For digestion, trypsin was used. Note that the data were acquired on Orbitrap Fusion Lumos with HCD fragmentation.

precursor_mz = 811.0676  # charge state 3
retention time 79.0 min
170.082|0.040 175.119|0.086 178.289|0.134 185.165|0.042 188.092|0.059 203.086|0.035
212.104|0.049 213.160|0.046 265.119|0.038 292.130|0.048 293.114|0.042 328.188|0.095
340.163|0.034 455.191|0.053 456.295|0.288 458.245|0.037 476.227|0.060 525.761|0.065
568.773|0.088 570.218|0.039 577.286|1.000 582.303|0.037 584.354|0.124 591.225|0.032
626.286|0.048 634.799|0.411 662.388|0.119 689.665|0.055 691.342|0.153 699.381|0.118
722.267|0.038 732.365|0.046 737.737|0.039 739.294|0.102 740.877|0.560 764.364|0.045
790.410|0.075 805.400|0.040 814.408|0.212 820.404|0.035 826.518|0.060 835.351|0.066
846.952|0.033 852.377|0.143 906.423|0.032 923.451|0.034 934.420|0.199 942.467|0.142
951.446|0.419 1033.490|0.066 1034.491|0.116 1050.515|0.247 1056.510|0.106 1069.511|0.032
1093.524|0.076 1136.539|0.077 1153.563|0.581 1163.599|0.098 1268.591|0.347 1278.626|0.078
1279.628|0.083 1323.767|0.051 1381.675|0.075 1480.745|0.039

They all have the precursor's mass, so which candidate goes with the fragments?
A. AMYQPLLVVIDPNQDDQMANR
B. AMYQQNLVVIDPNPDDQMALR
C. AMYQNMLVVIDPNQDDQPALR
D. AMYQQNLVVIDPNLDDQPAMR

AMYQNMLVVIDPNQDDQPALR (C).

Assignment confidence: 99%
Peak assignments: {"175.119": "y1", "185.165": "internal LV-CO", "203.086": "b2", "212.104": "internal PN", "213.160": "internal LV", "292.130": "internal YQ", "328.188": "internal VID", "340.163": "internal PNQ", "455.191": "internal DPNQ", "456.295": "y4", "458.245": "internal NMLV", "568.773": "y10-NH3²⁺", "570.218": "internal PNQDD", "577.286": "y10²⁺", "584.354": "y5", "591.225": "b5-NH3", "626.286": "y11-NH3²⁺", "634.799": "y11²⁺", "691.342": "y12²⁺", "699.381": "y6", "722.267": "b6-NH3", "732.365": "y13-NH3²⁺", "739.294": "b6", "740.877": "y13²⁺", "790.410": "y14²⁺", "814.408": "y7", "835.351": "b7-NH3", "846.952": "y15²⁺", "852.377": "b7", "923.451": "a8", "934.420": "b8-NH3", "942.467": "y8", "951.446": "b8", "1033.490": "b9-NH3", "1050.515": "b9", "1056.510": "y9", "1136.539": "y10-NH3", "1153.563": "y10", "1163.599": "b10", "1268.591": "y11", "1278.626": "b11", "1279.628": "b11 M+1", "1381.675": "y12", "1480.745": "y13"}